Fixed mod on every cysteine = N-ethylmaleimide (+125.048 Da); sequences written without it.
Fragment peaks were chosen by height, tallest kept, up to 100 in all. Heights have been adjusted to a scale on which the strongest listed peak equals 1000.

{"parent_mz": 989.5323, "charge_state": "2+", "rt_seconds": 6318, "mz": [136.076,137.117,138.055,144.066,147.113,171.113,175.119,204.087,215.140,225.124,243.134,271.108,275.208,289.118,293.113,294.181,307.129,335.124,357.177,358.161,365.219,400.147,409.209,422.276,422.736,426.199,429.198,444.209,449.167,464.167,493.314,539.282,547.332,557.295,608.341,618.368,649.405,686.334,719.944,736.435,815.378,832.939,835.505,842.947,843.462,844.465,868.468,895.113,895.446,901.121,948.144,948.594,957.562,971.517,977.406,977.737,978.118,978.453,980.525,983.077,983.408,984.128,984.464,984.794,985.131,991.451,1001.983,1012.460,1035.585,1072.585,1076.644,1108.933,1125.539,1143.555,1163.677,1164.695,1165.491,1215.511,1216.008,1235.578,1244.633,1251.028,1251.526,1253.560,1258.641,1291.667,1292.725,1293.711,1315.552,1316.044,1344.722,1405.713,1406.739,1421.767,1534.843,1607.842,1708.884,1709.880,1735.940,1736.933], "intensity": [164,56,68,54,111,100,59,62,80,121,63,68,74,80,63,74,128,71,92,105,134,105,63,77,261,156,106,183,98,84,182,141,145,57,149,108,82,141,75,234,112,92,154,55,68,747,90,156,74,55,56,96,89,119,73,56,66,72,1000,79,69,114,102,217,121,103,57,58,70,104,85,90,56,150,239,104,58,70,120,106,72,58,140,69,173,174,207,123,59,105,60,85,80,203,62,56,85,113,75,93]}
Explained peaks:
ion	m/z
precursor-H2O++	980.525
y11	1163.677
y7	736.435
y12	1292.725
y13	1421.767
b5	444.209
y4	493.314
b5-H2O	426.199
y8	835.505
b11	1143.555
b6-H2O	539.282
b7	686.334
b2-H2O	225.124
b8	815.378
y1	147.113
y9	948.594
y17 13C	1736.933
b4	357.177
y17++	868.468
y10	1076.644
y6	649.405
a2	215.140
y3	422.276
y17	1735.940
y2	275.208
b2	243.134
y14	1534.843
b10-H2O	1012.460
b6	557.295
b11-H2O	1125.539
Best hit: (+42.01)-VTGGSLEESQLVSGVAFKK - good, 90%
PTMs: acetylation on the N-terminus
Chemical formula: C87H144N22O30
Theoretical neutral mass: 1977.0419 Da
Backbone bonds with an ion: 15 of 18
Neutral mass: 1977.050 Da

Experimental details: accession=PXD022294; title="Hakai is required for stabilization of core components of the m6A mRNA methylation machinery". The analysed material came from Drosophila melanogaster. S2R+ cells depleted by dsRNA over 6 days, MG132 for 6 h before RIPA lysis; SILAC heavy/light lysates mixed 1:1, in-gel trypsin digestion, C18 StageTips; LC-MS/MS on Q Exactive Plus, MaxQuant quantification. Recorded for this sample: strain: S2R+; material: cells; silac mix: Hakai knockdown (heavy) vs lacZ control knockdown (light), forward. Digested with trypsin. Tandem mass spectra were obtained on Q Exactive Plus by means of HCD fragmentation.